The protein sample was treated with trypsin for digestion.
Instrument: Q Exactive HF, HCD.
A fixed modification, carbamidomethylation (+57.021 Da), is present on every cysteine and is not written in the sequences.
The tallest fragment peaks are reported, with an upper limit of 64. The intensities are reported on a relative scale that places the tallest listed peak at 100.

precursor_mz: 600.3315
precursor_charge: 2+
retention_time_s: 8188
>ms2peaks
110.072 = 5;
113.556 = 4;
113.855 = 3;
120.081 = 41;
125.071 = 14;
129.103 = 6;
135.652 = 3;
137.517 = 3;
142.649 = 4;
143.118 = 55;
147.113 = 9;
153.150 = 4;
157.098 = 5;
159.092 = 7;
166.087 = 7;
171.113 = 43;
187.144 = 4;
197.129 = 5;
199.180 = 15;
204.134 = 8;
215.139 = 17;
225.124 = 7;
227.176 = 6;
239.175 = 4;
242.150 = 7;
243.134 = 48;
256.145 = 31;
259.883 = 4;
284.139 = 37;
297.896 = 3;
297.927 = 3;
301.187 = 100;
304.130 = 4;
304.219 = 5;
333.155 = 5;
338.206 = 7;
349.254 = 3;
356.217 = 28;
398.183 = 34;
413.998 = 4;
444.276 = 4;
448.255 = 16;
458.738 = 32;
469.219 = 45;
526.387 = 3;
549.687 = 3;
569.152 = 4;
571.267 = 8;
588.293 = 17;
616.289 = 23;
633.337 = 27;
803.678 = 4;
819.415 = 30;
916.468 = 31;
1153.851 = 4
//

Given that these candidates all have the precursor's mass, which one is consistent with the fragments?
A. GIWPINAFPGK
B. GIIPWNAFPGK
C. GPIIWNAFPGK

B fits best. For the b and y ions, the match counts are 6 for A, 9 for B and 6 for C.

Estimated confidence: 99%
Peak identities: 120.081 = immonium F; 129.103 = y_1-H2O; 143.118 = a_2; 147.113 = y_1; 159.092 = immonium W; 171.113 = b_2; 199.180 = internal II-CO; 204.134 = y_2; 227.176 = internal II; 256.145 = internal PW-CO; 284.139 = internal PW; 301.187 = y_3; 333.155 = internal NAF; 398.183 = internal PWN; 448.255 = y_4; 458.738 = y_8++; 469.219 = internal PWNA; 616.289 = internal PWNAF; 633.337 = y_6; 819.415 = y_7; 916.468 = y_8